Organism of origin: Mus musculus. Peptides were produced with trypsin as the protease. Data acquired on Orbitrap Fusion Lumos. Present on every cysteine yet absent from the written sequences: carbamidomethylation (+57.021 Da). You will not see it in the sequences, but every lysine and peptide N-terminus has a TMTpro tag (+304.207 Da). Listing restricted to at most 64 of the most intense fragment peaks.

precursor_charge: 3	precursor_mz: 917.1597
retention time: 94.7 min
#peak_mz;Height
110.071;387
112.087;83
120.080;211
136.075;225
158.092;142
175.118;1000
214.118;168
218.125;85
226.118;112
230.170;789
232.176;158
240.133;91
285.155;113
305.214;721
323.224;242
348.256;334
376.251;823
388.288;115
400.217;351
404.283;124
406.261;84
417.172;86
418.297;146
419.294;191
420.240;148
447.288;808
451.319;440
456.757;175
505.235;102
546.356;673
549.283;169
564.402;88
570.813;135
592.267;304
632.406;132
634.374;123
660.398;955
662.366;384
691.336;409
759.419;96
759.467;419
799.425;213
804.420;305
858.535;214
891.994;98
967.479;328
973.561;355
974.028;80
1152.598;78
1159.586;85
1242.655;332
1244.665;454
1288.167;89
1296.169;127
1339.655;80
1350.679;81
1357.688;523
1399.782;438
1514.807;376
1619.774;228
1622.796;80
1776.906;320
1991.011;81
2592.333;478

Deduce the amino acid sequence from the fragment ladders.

Precursor at m/z 917.1597 and 3+, hence neutral mass 2748.457 Da.

We read the y series from the C-terminus, starting from water plus a proton (19.018):
y1 175.118: +156.100 = R
y? 505.235: +330.117 = unidentified residues
y? 592.267: +87.032 = S
y? 691.336: +99.069 = V
y? 804.420: +113.084 = L/I
y? 967.479: +163.059 = Y
y? 1399.782: +432.303 = K(+304.21)
y? 1514.807: +115.025 = D
y? 1776.906: +262.099 = a mass that would fit D + F, or M + M
y? 1991.011: +214.105 = a mass that would fit D + V
What remains between the final y ion and the whole peptide (MH+)? 758.45 = unidentified residues

b ions in order from the N-terminus, measured from a proton (1.007):
b1 376.251: +375.244 = A with the terminal +304.21
b2 447.288: +71.037 = A
b3 546.356: +99.068 = V
b4 660.398: +114.042 = N
b5 759.467: +99.069 = V
b6 858.535: +99.068 = V
b7 973.561: +115.026 = D
b? 1350.679: +377.118 = unidentified residues

So far the sequence reads AAVNVVD<gap 262.099>DKYLVS<gap 330.117>R, with masses in place of the unread parts. I and L are not distinguished.

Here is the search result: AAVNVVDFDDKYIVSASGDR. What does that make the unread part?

- FD: calculated 262.095, observed 262.099
- ASGD: calculated 330.118, observed 330.117
Whole peptide: calculated 2748.458 Da, measured 2748.457.

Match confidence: 99%
Fragment annotation:
m/z 175.118: y1
m/z 505.235: y5
m/z 592.267: y6
m/z 691.336: y7
m/z 804.420: y8
m/z 967.479: y9
m/z 1399.782: y10
m/z 1514.807: y11
m/z 1776.906: y13
m/z 1991.011: y15
m/z 376.251: b1
m/z 447.288: b2
m/z 546.356: b3
m/z 660.398: b4
m/z 759.467: b5
m/z 858.535: b6
m/z 973.561: b7
m/z 1350.679: b10
m/z 891.994: b11++
m/z 1288.167: b19++
m/z 158.092: y1-NH3
m/z 417.172: y4-NH3
m/z 348.256: a1
m/z 419.294: a2
m/z 632.406: a4
m/z 214.118: int(VN)
m/z 285.155: int(AVN)
m/z 112.087: Imm-R-NH3
m/z 120.080: Imm-F
m/z 136.075: Imm-Y
m/z 305.214: cleaved tag